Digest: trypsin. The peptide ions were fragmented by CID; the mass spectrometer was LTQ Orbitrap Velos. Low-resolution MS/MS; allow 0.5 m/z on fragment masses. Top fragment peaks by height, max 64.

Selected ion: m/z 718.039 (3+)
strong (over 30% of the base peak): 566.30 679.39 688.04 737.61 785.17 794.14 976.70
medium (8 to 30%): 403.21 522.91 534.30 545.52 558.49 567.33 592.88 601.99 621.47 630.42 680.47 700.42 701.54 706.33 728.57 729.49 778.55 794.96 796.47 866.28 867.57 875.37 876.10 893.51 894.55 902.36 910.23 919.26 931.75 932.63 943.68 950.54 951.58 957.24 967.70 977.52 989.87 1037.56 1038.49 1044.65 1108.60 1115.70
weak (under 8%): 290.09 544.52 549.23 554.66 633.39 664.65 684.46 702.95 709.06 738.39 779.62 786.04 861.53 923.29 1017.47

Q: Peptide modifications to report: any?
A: No.

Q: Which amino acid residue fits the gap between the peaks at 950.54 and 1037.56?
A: The gap is 87.02, which matches serine (S), residue mass 87.03.

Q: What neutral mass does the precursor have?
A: Taking the proton mass 1.00728 off the m/z and then multiplying by 3 gives 2151.095 Da.

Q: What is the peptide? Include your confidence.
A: SLDPNHPVAIASGDVLYLDR
Posterior probability: 99%

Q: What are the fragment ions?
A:
| m/z | ion |
|---|---|
| 290.09 | y2+ |
| 403.21 | y3+ |
| 566.30 | y4+ |
| 679.39 | y5+ |
| 778.55 | y6+ |
| 893.51 | y7+ |
| 950.54 | y8+ |
| 1037.56 | y9+ |
| 1108.60 | y10+ |
| 919.26 | y17++ |
| 976.70 | y18++ |
| 1044.65 | b10+ |
| 522.91 | b10++ |
| 1115.70 | b11+ |
| 558.49 | b11++ |
| 601.99 | b12++ |
| 630.42 | b13++ |
| 688.04 | b14++ |
| 737.61 | b15++ |
| 794.14 | b16++ |
| 989.87 | b19++ |
| 861.53 | y16-H2O++ |
| 967.70 | y18-H2O++ |
| 592.88 | b12-H2O++ |
| 621.47 | b13-H2O++ |
| 728.57 | b15-H2O++ |
| 785.17 | b16-H2O++ |
| 567.33 | y4+ M+1 |
| 680.47 | y5+ M+1 |
| 779.62 | y6+ M+1 |
| 894.55 | y7+ M+1 |
| 951.58 | y8+ M+1 |
| 1038.49 | y9+ M+1 |

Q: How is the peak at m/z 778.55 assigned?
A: The identity of the m/z 778.55 peak is y6+: the last 6 residues (VLYLDR), charge 1+.

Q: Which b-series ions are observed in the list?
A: b10, b11, b12, b13, b14, b15, b16 and b19.

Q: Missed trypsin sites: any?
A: None were missed.

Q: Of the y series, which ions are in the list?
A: y2, y3, y4, y5, y6, y7, y8, y9, y10, y17 and y18.